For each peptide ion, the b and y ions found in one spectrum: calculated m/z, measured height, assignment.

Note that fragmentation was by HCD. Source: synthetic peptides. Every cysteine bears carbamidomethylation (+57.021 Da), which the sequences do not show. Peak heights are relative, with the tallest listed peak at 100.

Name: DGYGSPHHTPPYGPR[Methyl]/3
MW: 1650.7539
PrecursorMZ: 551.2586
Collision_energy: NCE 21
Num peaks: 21
173.056 5 b2
302.166 1 y5^2
336.119 10 b3
350.692 47 y6^2
393.140 3 b4
401.216 2 y7^2
469.746 1 y8^2
476.699 14 b9^2
480.173 6 b5
525.225 2 b10^2
538.275 6 y9^2
586.802 34 y10^2
603.325 11 y5
630.318 13 y11^2
658.828 100 y12^2
700.378 18 y6
740.360 22 y13^2
768.871 1 y14^2
801.425 3 y7
851.343 1 b8
952.391 17 b9

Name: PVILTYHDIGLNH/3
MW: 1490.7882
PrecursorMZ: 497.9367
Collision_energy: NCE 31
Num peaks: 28
156.077 93 y1
197.128 100 b2
270.120 31 y2
310.213 35 b3
383.204 5 y3
403.201 42 y7^2
412.737 6 b7^2
423.297 5 b4
440.225 31 y4
470.250 25 b8^2
484.733 22 y8^2
524.344 7 b5
535.257 42 y9^2
553.309 26 y5
555.303 8 b10^2
591.799 63 y10^2
648.341 89 y11^2
668.336 41 y6
668.867 1 b12^2
687.408 3 b6
697.875 26 y12^2
805.395 31 y7
939.493 2 b8
968.458 14 y8
1069.506 21 y9
1109.599 4 b10
1182.590 9 y10
1222.683 2 b11

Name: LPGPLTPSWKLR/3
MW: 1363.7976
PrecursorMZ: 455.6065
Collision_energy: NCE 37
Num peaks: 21
175.119 15 y1
211.144 17 b2
268.166 14 b3
288.203 12 y2
301.692 2 y4^2
345.208 3 y5^2
365.218 9 b4
393.735 21 y6^2
416.298 18 y3
444.259 11 y7^2
478.302 2 b5
500.801 1 y8^2
549.327 4 y9^2
577.838 4 y10^2
602.377 18 y4
689.409 24 y5
786.462 100 y6
887.510 27 y7
1000.594 11 y8
1097.647 2 y9
1154.668 4 y10